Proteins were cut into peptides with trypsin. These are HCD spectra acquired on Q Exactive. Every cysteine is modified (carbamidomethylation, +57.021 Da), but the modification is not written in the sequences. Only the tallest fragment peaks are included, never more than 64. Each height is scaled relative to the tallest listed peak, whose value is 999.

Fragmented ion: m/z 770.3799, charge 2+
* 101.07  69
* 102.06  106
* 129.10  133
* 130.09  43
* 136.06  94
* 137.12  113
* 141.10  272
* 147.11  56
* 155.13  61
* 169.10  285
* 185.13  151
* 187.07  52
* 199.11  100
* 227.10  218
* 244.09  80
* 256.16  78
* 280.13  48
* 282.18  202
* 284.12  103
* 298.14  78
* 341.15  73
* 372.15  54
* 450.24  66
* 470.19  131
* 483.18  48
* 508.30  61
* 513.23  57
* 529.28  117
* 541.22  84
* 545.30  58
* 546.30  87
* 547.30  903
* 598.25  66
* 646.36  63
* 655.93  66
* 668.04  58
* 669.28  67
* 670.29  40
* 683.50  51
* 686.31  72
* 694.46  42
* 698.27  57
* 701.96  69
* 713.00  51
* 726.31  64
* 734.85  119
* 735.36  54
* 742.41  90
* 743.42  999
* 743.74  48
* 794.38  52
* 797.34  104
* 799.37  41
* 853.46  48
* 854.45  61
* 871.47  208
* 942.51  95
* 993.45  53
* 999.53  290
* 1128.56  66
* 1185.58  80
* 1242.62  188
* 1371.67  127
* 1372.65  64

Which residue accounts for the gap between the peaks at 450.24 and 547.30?
Difference 97.06, in line with proline (P) (residue mass 97.05).

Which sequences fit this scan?
1. APEGGEGAQPVPGHAR(+10) | 99%

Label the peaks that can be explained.
101.07 is Imm-Q, 102.06 is Imm-E, 141.10 is a2, 169.10 is b2, 185.13 is y1, 187.07 is EG internal, 199.11 is PE-CO internal, 227.10 is PE internal, 244.09 is EGG internal, 256.16 is y2, 280.13 is b3-H2O, 284.12 is PEG internal, 298.14 is b3, 341.15 is PEGG internal, 450.24 is y4, 470.19 is PEGGE internal, 513.23 is a6, 541.22 is b6, 547.30 is y5, 598.25 is b7, 646.36 is y6, 669.28 is b8, 743.42 is y7, 797.34 is b9, 854.45 is y8-NH3, 871.47 is y8, 942.51 is y9, 993.45 is b11, 999.53 is y10, 1242.62 is y13, 1371.67 is y14

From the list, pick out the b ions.
b2, b3, b6, b7, b8, b9 and b11.

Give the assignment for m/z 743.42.
That peak, m/z 743.42, is y7: the last 7 residues (PVPGHAR), charge 1+.